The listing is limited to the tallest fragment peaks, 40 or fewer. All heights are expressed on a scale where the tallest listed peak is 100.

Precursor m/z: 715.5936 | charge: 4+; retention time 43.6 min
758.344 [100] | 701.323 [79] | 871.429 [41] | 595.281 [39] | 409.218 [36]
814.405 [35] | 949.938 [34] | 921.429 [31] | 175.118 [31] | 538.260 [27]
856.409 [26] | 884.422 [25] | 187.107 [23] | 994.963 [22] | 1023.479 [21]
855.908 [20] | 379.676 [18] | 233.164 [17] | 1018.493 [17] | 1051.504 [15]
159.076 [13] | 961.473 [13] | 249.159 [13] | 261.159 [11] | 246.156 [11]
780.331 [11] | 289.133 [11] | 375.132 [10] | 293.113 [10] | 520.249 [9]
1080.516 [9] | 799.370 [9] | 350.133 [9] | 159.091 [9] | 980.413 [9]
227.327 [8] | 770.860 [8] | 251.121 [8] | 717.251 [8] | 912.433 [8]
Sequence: DVC[+57.0215]KNYAEAK[+57.0215]DVFLGMFLYEYAR
How sure: 45%
Alternative assignments: DVC[+57.0215]KNYAEAKD[+57.0215]VFLGMFLYEYAR, 10%; DVC[+57.0215]KNYAEAKDVFLGMFLYE[+57.0215]YAR, 10%
Localization is not certain.
Precursor neutral mass: 2858.345 Da
Marked peaks, taking the likeliest candidate: 175.118 is y1 | 246.156 is y2 | 409.218 is y3 | 538.260 is y4 | 701.323 is y5 | 814.405 is y6 | 961.473 is y7 | 375.132 is b3 | 780.331 is b6 | 980.413 is b8 | 799.370 is b13 2+ | 855.908 is b14 2+ | 884.422 is b15 2+ | 949.938 is b16 2+ | 1023.479 is b17 2+ | 520.249 is y4-H2O | 187.107 is a2 | 233.164 is internal-FL-CO | 261.159 is internal-FL | 289.133 is internal-C[+57.0215]K | 293.113 is internal-YE | 856.409 is b14 2+ isotope

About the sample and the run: Sample conditions: material: plasma. Protein digestion was performed with trypsin. Precursor fragmentation: HCD.